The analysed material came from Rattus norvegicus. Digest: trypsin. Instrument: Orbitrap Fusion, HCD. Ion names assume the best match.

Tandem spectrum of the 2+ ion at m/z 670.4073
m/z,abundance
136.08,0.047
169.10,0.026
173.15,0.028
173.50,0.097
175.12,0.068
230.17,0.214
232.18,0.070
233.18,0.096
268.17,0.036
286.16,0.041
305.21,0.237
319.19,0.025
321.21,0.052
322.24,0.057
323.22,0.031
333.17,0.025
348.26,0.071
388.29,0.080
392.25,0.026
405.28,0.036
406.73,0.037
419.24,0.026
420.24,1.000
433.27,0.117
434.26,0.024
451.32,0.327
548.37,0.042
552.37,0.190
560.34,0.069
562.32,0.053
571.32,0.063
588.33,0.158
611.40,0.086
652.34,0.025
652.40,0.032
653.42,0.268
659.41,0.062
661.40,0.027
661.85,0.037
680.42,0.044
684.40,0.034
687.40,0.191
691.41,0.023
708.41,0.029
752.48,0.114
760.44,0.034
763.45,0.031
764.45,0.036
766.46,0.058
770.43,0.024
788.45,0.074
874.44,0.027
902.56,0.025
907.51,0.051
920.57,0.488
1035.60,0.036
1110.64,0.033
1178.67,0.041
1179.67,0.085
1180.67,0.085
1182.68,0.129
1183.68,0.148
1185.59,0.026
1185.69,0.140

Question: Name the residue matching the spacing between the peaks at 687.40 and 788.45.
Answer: Difference 101.05, in line with threonine (T) (residue mass 101.05).

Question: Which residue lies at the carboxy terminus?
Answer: The residue is lysine (K).

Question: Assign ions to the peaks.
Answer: y1 +K[+304.2071] = 451.32 | y2 +T = 552.37 | y3 +T = 653.42 | y4 +V = 752.48 | y6 +PA = 920.57 | b1 +[+304.2071]-D = 420.24 | b3 +PA = 588.33 | b4 +V = 687.40 | b5 +T = 788.45 | y6-H2O = 902.56 | b5-H2O = 770.43 | a1 = 392.25 | a3 = 560.34 | a4 = 659.41 | p-H2O++ = 661.40 | internal PA = 169.10 | internal PAV = 268.17 | whole tag = 305.21

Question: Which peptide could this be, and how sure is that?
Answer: {"[+304.2071]-DPAVTTK[+304.2071]": "98%"}

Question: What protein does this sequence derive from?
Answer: DNA (cytosine-5)-methyltransferase 3A (Dnmt3a, Q1LZ53), residues 65 to 71.

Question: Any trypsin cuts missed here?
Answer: No missed cleavages.